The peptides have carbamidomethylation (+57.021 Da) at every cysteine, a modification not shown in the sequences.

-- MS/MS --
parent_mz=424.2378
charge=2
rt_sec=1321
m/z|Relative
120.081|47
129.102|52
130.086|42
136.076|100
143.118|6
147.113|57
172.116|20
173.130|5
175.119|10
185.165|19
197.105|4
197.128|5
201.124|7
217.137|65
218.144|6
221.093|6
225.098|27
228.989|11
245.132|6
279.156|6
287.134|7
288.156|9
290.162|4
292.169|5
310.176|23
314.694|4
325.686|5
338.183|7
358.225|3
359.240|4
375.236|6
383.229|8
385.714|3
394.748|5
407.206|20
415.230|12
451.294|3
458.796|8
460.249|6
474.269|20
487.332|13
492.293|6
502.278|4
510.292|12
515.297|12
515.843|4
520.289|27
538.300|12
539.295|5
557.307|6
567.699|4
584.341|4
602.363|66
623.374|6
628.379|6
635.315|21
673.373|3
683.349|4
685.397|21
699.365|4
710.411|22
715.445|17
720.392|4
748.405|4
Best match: HSISLYK [98%]
Modified residues: none; Calculated monoisotopic mass: 846.4600 Da; Precursor error: +1.3 ppm; Intensity explained: 46%; Backbone bonds with an ion: 5 of 6; Peptide ends: one end was not made by the enzyme; Order not shown by the fragments: S4-L5
Matched peaks:
- 129.102: y1-H2O
- 130.086: y1-NH3
- 136.076: immonium Y
- 147.113: y1
- 197.105: a2
- 225.098: b2
- 288.156: internal-SIS
- 310.176: y2
- 338.183: b3
- 407.206: b4-H2O
- 415.230: parent-H2O++
- 510.292: y4
- 520.289: b5-H2O
- 538.300: b5
- 623.374: y5
- 683.349: b6-H2O
- 710.411: y6

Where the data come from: Sample details: organism: Metallosphaera javensis; material: whole cells; treatment: none (host monoculture). Digested with trypsin. Spectra were recorded on Orbitrap Exploris 480 using HCD fragmentation.